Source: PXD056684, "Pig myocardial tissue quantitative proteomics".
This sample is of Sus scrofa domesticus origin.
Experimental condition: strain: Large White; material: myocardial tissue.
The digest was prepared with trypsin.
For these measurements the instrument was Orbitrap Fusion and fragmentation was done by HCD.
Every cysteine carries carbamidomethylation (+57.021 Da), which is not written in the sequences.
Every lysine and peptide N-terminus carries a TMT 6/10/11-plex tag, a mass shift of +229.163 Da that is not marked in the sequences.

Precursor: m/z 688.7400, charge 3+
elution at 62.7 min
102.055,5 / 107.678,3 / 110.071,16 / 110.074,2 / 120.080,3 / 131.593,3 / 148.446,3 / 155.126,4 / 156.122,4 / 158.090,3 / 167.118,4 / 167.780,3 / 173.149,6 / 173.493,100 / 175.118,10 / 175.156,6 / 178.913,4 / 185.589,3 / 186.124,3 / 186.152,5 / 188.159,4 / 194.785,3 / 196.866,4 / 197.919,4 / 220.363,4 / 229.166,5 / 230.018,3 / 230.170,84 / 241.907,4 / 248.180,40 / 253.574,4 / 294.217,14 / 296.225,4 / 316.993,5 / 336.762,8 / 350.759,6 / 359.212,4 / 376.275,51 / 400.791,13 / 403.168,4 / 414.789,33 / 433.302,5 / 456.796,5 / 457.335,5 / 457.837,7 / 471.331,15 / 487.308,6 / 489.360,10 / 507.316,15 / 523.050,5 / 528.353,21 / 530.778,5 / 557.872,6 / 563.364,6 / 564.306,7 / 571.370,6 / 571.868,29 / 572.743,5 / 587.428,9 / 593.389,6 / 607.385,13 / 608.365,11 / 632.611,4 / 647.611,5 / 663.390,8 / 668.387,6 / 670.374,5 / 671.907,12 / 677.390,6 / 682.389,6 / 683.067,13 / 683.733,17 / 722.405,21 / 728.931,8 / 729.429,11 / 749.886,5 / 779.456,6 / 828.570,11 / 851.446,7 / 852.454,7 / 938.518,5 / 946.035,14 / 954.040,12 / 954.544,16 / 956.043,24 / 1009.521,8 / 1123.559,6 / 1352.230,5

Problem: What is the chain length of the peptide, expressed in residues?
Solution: 12 amino acid residues.

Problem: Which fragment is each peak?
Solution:
376.275,y1
507.316,y2
608.365,y3
722.405,y4
851.446,y5
1009.521,y7
1123.559,y8
587.428,b1
294.217,b1(2+)
350.759,b2(2+)
828.570,b3
414.789,b3(2+)
471.331,b4(2+)
528.353,b5(2+)
571.868,b6(2+)
607.385,b7(2+)
671.907,b8(2+)
728.931,b9(2+)
779.456,b10(2+)
663.390,b8-NH3(2+)
683.067,p-NH3(3+)
102.055,imm. E
230.170,cleaved tag
729.429,b9(2+) M+1

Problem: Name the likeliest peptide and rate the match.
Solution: KIQINSAENTMK, probability 0.99

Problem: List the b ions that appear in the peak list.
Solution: b1, b2, b3, b4, b5, b6, b7, b8, b9 and b10.

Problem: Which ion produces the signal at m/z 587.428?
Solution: The peak at m/z 587.428 is assigned to b1, which represents the first residue (K), charge 1+.

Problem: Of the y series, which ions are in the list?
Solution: y1, y2, y3, y4, y5, y7 and y8.